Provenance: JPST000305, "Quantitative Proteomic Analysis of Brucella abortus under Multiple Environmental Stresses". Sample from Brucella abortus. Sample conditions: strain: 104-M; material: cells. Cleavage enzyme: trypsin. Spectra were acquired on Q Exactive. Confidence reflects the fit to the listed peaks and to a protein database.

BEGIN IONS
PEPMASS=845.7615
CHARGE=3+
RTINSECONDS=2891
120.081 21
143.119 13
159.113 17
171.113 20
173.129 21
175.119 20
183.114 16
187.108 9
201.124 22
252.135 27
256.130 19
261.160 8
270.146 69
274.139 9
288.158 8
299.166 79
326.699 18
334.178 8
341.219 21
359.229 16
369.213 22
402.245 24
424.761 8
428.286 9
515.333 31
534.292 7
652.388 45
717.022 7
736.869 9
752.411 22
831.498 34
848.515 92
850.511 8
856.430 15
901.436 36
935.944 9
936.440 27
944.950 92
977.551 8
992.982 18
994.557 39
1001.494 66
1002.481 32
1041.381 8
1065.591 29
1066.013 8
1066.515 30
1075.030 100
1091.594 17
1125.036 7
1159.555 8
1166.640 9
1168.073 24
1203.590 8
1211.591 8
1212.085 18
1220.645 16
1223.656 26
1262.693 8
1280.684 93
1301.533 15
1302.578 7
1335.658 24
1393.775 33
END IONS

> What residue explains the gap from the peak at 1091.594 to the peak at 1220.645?
That is a gap of 129.051, so it matches glutamate (E) (residue mass 129.043).

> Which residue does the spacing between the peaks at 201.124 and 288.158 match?
The step is 87.034; serine (S) has residue mass 87.032 and matches it.

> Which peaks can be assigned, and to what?
y1 +R at 175.119 | y3 +QV at 402.245 | y4 +L at 515.333 | y5 +H at 652.388 | y5²⁺ at 326.699 | y7 +PV at 848.515 | y7²⁺ at 424.761 | y8 +E at 977.551 | y9 +N at 1091.594 | y10 +E at 1220.645 | y11 +D at 1335.658 | y12²⁺ +H at 736.869 | y15²⁺ +NTN at 901.436 | y16²⁺ +S at 944.950 | y17²⁺ +L at 1001.494 | y18²⁺ +F at 1075.030 | y20²⁺ +SV at 1168.073 | y21²⁺ +S at 1211.591 | b2 +LS at 201.124 | b3 +S at 288.158 | b5 +VF at 534.292 | y7-NH3 at 831.498 | y16-H2O²⁺ at 935.944 | y16-NH3²⁺ at 936.440 | y17-NH3²⁺ at 992.982 | y18-H2O²⁺ at 1066.013 | y18-NH3²⁺ at 1066.515 | y20-NH3²⁺ at 1159.555 | b2-H2O at 183.114 | b3-H2O at 270.146 | b4-H2O at 369.213 | a2 at 173.129 | SV-CO internal at 159.113 | SV internal at 187.108 | SSV-H2O internal at 256.130 | FL internal at 261.160 | SSV internal at 274.139 | SVF internal at 334.178 | LQV internal at 341.219 | Imm-F at 120.081 | y21²⁺+i at 1212.085

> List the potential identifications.
LSSVFLSNTNHDENEPVHLQVR (confidence 99%)
Probably mixed in: AVQIGGTAYGTTQVVVK [z=2] - b2 at 171.113 | y9 at 994.557 | y10 at 1065.591 | y11 at 1166.640 | y13 at 1280.684 | y14 at 1393.775